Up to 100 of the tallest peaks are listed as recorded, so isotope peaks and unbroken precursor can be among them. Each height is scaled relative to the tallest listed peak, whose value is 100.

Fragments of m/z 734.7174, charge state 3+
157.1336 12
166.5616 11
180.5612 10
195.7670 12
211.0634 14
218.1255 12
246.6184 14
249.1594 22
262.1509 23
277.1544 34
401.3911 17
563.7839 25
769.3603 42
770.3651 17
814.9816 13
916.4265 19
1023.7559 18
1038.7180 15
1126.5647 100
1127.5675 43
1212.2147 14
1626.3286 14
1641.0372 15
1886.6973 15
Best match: ALGTNVIYLMPIFPHGTDSR (weak)
Matched peaks: 157.1336 = a2, 249.1594 = int IY-CO, 262.1509 = y2, 277.1544 = int IY, 563.7839 = y10²⁺, 769.3603 = y7, 770.3651 = y7+i, 916.4265 = y8, 1126.5647 = y10, 1127.5675 = y10+i

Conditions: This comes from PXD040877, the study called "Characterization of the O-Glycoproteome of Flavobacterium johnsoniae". Sample species: Flavobacterium johnsoniae UW101. Recorded for this sample: strain: UW101; extract: SDS-PAGE gel bands, trypsin digest. The proteins had been digested by trypsin. Source instrument: Orbitrap Fusion Lumos.